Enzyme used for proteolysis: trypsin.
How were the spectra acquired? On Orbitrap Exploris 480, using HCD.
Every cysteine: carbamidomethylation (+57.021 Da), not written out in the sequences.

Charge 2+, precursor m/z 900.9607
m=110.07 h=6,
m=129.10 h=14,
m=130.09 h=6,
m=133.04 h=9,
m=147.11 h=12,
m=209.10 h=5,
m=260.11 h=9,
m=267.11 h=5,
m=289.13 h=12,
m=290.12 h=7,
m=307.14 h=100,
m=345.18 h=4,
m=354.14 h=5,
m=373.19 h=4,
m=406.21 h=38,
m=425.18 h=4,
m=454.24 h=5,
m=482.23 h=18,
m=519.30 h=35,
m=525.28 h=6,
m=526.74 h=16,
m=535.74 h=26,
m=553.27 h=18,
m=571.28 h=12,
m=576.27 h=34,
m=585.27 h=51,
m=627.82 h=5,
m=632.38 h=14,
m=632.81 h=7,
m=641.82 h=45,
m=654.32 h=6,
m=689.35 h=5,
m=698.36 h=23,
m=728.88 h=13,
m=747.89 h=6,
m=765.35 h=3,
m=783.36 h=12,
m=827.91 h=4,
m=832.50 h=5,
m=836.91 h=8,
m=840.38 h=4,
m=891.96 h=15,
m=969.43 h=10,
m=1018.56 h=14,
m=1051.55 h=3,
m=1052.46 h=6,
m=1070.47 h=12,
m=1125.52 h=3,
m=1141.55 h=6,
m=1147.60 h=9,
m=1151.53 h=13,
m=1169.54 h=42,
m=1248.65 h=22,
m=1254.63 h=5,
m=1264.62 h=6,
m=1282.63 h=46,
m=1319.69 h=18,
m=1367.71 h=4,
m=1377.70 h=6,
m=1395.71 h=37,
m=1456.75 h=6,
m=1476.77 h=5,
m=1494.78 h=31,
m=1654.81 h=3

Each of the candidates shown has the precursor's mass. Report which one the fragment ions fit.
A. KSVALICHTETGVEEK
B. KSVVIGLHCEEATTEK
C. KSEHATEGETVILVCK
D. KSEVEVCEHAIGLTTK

Answer: C, KSEHATEGETVILVCK.

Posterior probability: 0.99
Labelled peaks: 307.14 is y_2, 585.27 is b_11++, 1282.63 is b_12, 641.82 is b_12++, 1169.54 is b_11, 406.21 is y_3, 1395.71 is b_13, 519.30 is y_4, 576.27 is b_11-H2O++, 1494.78 is b_14, 535.74 is b_10++, 698.36 is b_13++, 1248.65 is y_11, 482.23 is b_4, 553.27 is b_5, 1319.69 is y_12, 526.74 is b_10-H2O++, 891.96 is precursor-H2O++, 129.10 is y_1-H2O, 632.38 is y_5, 1018.56 is y_9, 728.88 is y_13++, 1151.53 is b_11-H2O, 289.13 is y_2-H2O, 147.11 is y_1, 783.36 is b_7, 1070.47 is b_10, 969.43 is b_9, 260.11 is int. VC, 1147.60 is y_10, 133.04 is Imm-C(cam), 836.91 is y_15++, 290.12 is y_2-NH3, 632.81 is b_12-H2O++, 654.32 is b_6, 1052.46 is b_10-H2O, 1141.55 is a_11, 130.09 is y_1-NH3, 1456.75 is y_13, 1264.62 is b_12-H2O, 110.07 is Imm-H, 747.89 is b_14++, 1377.70 is b_13-H2O, 525.28 is a_5, 832.50 is y_7, 209.10 is int. HA, 1476.77 is b_14-H2O, 354.14 is int. SEH, 454.24 is a_4, 689.35 is b_13-H2O++, 267.11 is int. EH, 1254.63 is a_12, 1367.71 is a_13, 425.18 is int. SEHA, 345.18 is b_3, 840.38 is b_8, 827.91 is b_15++, 373.19 is int. LVC, 765.35 is b_7-H2O, 1654.81 is b_15